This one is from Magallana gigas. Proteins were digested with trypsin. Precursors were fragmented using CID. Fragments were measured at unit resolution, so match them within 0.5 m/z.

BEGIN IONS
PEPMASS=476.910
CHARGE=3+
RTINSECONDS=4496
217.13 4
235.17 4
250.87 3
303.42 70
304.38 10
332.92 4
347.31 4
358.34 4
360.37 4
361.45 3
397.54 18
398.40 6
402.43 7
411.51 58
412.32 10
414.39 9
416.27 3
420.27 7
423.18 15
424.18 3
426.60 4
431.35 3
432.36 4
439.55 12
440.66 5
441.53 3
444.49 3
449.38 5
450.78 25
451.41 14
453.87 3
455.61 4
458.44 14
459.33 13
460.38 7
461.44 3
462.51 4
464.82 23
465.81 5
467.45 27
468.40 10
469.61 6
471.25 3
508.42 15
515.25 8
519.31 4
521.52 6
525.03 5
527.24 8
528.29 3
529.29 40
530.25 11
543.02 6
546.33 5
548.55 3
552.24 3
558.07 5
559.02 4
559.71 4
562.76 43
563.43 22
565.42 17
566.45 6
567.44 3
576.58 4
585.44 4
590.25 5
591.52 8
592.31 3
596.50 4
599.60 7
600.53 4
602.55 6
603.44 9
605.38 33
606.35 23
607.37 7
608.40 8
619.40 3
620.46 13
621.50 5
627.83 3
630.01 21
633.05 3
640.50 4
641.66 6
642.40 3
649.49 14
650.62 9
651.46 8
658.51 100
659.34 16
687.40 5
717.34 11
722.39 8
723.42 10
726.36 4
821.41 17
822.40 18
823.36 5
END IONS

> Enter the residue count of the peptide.
The peptide is 11 residues long.

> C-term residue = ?
Lysine, i.e. K.

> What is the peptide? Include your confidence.
IGKDDYEKFWK
Posterior probability: 0.99

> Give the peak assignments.
411.51 → b7(2+)
414.39 → b4 or y9-H2O(3+)
439.55 → y10(3+)
450.78 → y6(2+)
508.42 → y7(2+)
529.29 → b5
530.25 → b5+i
608.40 → y4
630.01 → y9(2+)
658.51 → y10(2+)
821.41 → b7

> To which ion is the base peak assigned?
The signal at m/z 658.51 is annotated y10(2+): the last 10 residues (GKDDYEKFWK), charge 2+.

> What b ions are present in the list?
b5 and b7.